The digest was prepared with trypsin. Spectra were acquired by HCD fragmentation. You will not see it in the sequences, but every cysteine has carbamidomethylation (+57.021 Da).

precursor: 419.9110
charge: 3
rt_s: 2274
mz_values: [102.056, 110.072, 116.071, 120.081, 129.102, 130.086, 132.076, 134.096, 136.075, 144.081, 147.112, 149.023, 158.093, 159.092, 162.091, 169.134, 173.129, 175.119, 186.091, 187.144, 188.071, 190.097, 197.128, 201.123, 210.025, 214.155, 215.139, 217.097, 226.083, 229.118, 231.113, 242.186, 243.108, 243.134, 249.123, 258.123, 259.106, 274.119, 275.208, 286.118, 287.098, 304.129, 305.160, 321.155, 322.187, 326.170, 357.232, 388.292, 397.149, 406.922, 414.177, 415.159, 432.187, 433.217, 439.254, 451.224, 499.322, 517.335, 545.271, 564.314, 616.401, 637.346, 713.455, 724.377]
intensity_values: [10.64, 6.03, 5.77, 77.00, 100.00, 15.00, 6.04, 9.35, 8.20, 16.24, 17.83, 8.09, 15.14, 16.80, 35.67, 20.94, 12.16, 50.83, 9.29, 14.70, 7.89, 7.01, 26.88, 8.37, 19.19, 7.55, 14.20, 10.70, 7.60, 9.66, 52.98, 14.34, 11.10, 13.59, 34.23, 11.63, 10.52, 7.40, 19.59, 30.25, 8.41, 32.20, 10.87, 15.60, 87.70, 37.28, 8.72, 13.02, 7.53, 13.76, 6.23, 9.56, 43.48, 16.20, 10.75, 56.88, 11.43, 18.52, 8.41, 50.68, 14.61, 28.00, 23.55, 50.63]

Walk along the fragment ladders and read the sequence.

From precursor m/z 419.9110 and charge 3+, the neutral mass comes to 1256.711 Da.

The y series is read from the C-terminus and starts from water plus a proton (19.018):
y1 147.112: +128.094 = K
y2 275.208: +128.096 = K
y3 388.292: +113.084 = L/I
y4 517.335: +129.043 = E
y5 616.401: +99.066 = V
y6 713.455: +97.054 = P
Last y ion to whole peptide (MH+): 544.26 = an open gap

Take a proton (1.007) as the start and read the b series from the N-terminus:
b2 304.129: +303.122 = maybe M(+15.99) + R; order not shown
b3 432.187: +128.058 = Q
b4 545.271: +113.084 = L/I

Reading, N- to C-terminus: (303.122 Da)QLPVELKK (unresolved stretches are given as masses). Read L as L or I.

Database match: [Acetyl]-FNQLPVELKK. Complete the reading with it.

303.122 = [Acetyl]-FN (calculated 303.122)
Peptide mass: 1256.713 Da (calculated).

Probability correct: 99%
Labelled peaks:
  129.102 y1-H2O
  120.081 immonium F
  432.187 b3
  326.170 internal PVE
  162.091 a1
  304.129 b2
  286.118 b2-H2O
  713.455 y6
  275.208 y2
  517.335 y4
  147.112 y1
  130.086 y1-NH3
  616.401 y5
  388.292 y3
  499.322 y4-H2O
  439.254 internal LPVE
  102.056 immonium E
  415.159 b3-NH3
  357.232 y6²⁺
  545.271 b4
  414.177 b3-H2O